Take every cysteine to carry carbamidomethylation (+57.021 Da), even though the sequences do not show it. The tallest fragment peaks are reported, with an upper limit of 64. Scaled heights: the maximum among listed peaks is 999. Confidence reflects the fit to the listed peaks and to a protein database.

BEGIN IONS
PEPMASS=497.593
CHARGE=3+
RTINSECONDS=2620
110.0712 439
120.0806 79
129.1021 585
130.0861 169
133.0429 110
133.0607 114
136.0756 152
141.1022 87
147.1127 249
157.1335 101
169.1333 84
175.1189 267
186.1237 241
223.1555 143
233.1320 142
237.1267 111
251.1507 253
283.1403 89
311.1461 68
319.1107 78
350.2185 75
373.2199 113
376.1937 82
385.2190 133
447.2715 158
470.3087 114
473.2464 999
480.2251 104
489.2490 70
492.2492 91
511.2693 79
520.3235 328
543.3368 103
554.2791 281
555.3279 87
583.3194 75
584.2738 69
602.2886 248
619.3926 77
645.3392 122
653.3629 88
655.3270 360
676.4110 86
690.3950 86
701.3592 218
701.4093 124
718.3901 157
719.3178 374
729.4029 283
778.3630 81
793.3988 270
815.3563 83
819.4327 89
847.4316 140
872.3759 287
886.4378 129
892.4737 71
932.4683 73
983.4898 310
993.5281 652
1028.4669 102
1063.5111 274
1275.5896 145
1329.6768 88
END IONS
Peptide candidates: {"HLVIGVGCTGGQHR": "99%"}
PTMs: only the fixed ones; Theoretical neutral mass: 1489.7572 Da; Intensity explained: 25%; Cleavages seen: 9 of 13; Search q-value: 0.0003; Residues whose order the peaks leave open: H1-L2, G10-H13
Fragment matches: 110.07 = immonium H; 133.04 = immonium C(cam); 175.12 = y1; 223.16 = a2; 251.15 = b2; 350.22 = b3; 520.32 = b5; 554.28 = y5; 619.39 = b6; 655.33 = y6; 676.41 = b7; 815.36 = y7; 872.38 = y8; 1028.47 = y10
Probable co-eluting peptide: M(+15.99)IIHPGQVEPSNR [z=3] - 376.19 = y3; 473.25 = y4; 511.27 = b4; 602.29 = y5; 701.36 = y6; 793.40 = b7; 886.44 = y8; 892.47 = b8; 983.49 = y9

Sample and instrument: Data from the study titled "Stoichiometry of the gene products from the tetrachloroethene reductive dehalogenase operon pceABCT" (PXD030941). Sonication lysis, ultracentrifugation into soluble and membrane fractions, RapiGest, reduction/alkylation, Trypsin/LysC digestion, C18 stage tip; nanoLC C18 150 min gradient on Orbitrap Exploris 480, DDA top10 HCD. Protein cleavage by trypsin. What were the spectra measured on? Orbitrap Exploris 480.